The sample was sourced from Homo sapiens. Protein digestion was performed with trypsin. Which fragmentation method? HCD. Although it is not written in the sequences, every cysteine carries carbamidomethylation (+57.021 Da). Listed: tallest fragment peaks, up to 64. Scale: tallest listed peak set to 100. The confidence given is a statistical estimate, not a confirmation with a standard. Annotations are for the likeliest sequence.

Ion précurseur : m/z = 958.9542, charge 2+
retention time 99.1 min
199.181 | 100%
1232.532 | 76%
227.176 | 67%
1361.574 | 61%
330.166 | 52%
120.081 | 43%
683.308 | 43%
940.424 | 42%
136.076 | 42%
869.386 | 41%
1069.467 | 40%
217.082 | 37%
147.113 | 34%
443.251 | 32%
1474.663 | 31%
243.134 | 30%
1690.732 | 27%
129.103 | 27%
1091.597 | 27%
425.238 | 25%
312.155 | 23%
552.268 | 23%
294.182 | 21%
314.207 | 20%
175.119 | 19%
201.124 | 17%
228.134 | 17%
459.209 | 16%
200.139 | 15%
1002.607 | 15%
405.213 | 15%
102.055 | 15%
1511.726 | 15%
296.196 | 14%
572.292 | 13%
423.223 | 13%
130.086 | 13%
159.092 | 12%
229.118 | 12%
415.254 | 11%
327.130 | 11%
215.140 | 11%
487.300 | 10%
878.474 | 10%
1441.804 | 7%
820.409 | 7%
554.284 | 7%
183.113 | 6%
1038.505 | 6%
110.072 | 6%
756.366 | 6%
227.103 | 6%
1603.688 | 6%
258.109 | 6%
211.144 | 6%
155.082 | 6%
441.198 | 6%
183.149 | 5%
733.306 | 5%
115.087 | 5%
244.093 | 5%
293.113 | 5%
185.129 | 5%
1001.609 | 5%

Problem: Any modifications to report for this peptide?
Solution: No, none.

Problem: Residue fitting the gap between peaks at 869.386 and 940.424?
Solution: Observed difference: 71.038. Matching residue: alanine (A). Residue mass: 71.037.

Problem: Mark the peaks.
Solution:
147.113 y1 +K
294.182 y2 +F
423.223 y3 +E
552.268 y4 +E
683.308 y5 +M
869.386 y6 +W
940.424 y7 +A
1069.467 y8 +E
1232.532 y9 +Y
1361.574 y10 +E
1474.663 y11 +L
1603.688 y12 +E
1690.732 y13 +S
227.176 b2 +LL
314.207 b3 +S
443.251 b4 +E
129.103 y1-H2O
130.086 y1-NH3
405.213 y3-H2O
296.196 b3-H2O
425.238 b4-H2O
199.181 a2
415.254 a4
183.113 internal-LS-H2O
201.124 internal-LS
215.140 internal-EL-CO
217.082 internal-SE
243.134 internal-EL
293.113 internal-EY
312.155 internal-LSE-H2O
330.166 internal-LSE
459.209 internal-SELE
102.055 imm E
120.081 imm F
136.076 imm Y
159.092 imm W

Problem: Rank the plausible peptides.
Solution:
1) LLSELEYEAWMEEFK 0.99

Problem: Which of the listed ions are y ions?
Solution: y1, y2, y3, y4, y5, y6, y7, y8, y9, y10, y11, y12 and y13.

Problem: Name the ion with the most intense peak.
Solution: At m/z 199.181: a2, corresponding to the first 2 residues (LL), charge 1+, minus CO.

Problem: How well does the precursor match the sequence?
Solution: m/z calculated: 958.9530. Resulting error: +1.3 ppm.

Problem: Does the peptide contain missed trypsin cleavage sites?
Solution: Missed sites: 0.